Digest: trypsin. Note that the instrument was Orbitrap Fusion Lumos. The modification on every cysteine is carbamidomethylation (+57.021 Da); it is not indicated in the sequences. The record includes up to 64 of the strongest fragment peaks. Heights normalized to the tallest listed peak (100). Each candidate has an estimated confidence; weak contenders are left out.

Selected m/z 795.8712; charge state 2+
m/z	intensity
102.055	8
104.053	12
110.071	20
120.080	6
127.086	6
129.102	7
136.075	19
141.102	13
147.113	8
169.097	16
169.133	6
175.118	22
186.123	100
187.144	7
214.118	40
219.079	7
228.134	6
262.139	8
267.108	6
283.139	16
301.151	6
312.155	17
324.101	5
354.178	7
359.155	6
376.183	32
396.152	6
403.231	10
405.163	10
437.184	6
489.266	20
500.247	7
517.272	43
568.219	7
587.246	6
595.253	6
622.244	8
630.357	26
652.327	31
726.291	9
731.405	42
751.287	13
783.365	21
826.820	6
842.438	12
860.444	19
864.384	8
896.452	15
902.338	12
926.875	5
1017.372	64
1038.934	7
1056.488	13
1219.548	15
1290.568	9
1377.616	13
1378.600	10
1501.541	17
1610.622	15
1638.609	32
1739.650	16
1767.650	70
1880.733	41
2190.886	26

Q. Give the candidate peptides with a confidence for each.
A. {"NVSAYCLMYINDK": "secure"}

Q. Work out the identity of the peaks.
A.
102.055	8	?
104.053	12	imm. M
110.071	20	?
120.080	6	?
127.086	6	?
129.102	7	y1-H2O
136.075	19	imm. Y
141.102	13	?
147.113	8	y1
169.097	16	?
169.133	6	?
175.118	22	?
186.123	100	a2
187.144	7	?
214.118	40	b2
219.079	7	?
228.134	6	?
262.139	8	y2
267.108	6	?
283.139	16	b3-H2O
301.151	6	b3
312.155	17	?
324.101	5	?
354.178	7	b4-H2O
359.155	6	y3-NH3
376.183	32	y3
396.152	6	?
403.231	10	?
405.163	10	internal CLM
437.184	6	internal YCL
489.266	20	y4
500.247	7	?
517.272	43	?
568.219	7	?
587.246	6	?
595.253	6	?
622.244	8	?
630.357	26	?
652.327	31	y5
726.291	9	?
731.405	42	?
751.287	13	?
783.365	21	y6
826.820	6	?
842.438	12	?
860.444	19	?
864.384	8	?
896.452	15	y7
902.338	12	?
926.875	5	?
1017.372	64	?
1038.934	7	?
1056.488	13	y8
1219.548	15	y9
1290.568	9	?
1377.616	13	y11
1378.600	10	?
1501.541	17	?
1610.622	15	?
1638.609	32	?
1739.650	16	?
1767.650	70	?
1880.733	41	?
2190.886	26	?

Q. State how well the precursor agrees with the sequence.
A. Theoretical m/z = 795.8682, thus error = +3.8 ppm.

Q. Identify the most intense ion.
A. m/z 186.123 is a2: the first 2 residues (NV), charge 1+, minus CO.

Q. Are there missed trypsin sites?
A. It has none.